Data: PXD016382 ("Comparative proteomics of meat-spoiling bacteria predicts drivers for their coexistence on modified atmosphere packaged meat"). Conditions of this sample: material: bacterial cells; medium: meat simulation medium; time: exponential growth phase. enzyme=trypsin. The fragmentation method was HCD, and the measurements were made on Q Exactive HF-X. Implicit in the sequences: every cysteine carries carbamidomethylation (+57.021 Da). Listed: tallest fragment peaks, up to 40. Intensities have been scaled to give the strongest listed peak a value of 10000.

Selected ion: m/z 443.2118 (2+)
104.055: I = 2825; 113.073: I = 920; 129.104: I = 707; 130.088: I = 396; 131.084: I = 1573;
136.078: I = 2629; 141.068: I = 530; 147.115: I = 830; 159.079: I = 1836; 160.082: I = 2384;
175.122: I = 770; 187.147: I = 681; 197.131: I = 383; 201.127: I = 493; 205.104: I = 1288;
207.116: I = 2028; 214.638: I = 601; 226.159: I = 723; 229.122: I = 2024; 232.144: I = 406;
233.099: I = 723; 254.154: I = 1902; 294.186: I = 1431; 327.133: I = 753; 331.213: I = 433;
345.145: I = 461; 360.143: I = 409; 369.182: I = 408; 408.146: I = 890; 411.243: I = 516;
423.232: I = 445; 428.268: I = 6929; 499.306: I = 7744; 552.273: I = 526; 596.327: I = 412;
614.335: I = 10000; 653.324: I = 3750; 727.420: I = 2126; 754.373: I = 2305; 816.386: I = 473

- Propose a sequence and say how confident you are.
  MTTEEFK
Certainty: confident, 99%

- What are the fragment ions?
  M immonium	104.055
y1-H2O	129.104
y1-NH3	130.088
y1	147.115
a2	205.104
b2	233.099
y2	294.186
internal-TEE	360.143
y3	423.232
y4	552.273
y5	653.324
y6	754.373

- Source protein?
  lipoate--protein ligase (lplJ, A0A1D2LUD1, Brochothrix thermosphacta), residues 193 to 199.